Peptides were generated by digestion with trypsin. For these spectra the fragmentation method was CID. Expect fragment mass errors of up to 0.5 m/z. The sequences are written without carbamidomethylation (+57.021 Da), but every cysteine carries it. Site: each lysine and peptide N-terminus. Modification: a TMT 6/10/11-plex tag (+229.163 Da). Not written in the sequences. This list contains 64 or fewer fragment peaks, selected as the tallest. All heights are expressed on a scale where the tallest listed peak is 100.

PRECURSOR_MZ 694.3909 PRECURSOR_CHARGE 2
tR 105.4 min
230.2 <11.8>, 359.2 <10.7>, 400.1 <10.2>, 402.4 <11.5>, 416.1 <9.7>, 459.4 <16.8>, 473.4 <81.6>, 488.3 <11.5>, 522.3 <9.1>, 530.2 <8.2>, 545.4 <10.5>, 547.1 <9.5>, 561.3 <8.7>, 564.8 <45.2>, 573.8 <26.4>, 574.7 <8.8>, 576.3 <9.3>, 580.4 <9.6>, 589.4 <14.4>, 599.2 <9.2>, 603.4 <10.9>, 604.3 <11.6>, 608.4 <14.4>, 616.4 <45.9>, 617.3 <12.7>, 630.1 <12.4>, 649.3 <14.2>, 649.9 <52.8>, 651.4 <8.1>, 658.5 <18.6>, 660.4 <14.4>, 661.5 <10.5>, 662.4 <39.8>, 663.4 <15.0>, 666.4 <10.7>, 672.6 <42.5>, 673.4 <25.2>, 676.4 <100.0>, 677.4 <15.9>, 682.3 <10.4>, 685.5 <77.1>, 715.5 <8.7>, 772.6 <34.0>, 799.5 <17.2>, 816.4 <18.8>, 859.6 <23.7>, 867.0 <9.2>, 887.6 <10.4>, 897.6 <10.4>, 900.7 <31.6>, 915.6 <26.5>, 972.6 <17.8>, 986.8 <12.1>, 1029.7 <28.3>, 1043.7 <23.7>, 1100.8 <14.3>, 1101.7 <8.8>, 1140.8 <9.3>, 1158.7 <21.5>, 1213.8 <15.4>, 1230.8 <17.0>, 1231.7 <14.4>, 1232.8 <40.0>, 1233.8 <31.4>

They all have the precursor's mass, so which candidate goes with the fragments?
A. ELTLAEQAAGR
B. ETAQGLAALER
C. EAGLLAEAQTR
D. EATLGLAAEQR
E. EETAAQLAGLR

Option E, EETAAQLAGLR. Match counts for b and y ions: 4 for A, 6 for B, 4 for C, 4 for D and 14 for E.

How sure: very high
Annotated peaks: 359.2: b1 | 488.3: b2 | 589.4: b3 | 660.4: b4 | 685.5: parent-H2O++ | 799.5: y8 | 859.6: b6 | 900.7: y9 | 972.6: b7 | 1029.7: y10 | 1043.7: b8 | 1100.8: b9 | 1101.7: b9 13C | 1213.8: b10